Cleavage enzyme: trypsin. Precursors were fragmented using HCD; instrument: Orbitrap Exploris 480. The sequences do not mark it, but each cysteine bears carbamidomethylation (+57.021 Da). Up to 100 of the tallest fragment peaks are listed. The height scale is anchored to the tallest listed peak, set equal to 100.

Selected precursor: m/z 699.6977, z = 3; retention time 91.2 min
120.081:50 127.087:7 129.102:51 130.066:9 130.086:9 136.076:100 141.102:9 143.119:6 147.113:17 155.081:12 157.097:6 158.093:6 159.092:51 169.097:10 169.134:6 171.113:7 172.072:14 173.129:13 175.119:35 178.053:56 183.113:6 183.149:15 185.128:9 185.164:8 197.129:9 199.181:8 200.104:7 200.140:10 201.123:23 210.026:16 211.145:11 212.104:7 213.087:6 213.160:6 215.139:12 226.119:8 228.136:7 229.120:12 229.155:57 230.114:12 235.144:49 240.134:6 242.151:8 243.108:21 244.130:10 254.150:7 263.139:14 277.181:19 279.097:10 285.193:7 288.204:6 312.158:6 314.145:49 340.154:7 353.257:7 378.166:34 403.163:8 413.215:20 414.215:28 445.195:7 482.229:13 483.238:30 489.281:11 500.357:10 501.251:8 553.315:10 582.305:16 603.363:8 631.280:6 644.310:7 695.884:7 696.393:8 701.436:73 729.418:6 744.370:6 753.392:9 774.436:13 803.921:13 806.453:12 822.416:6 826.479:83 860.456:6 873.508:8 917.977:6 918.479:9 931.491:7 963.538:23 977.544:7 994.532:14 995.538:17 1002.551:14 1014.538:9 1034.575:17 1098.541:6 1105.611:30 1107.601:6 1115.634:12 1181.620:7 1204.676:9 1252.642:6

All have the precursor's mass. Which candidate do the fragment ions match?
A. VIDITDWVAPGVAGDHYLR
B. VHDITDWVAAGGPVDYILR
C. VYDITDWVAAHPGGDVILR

Best fit: C

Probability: 0.99
Matched peaks: immonium Y at 136.076; y1-NH3+ at 158.093; immonium W at 159.092; y1+ at 175.119; internal PGG at 212.104; a2+ at 235.144; internal VAA at 242.151; b2+ at 263.139; y2+ at 288.204; b3+ at 378.166; internal TDW at 403.163; internal DITD at 445.195; y4+ at 500.357; y11++ at 553.315; y13++ at 695.884; y14++ at 753.392; y15++ at 803.921; y8+ at 826.479; y16++ at 860.456; y17++ at 917.977; y17++ M+1 at 918.479; y9+ at 963.538; y10+ at 1034.575; y11+ at 1105.611; y12+ at 1204.676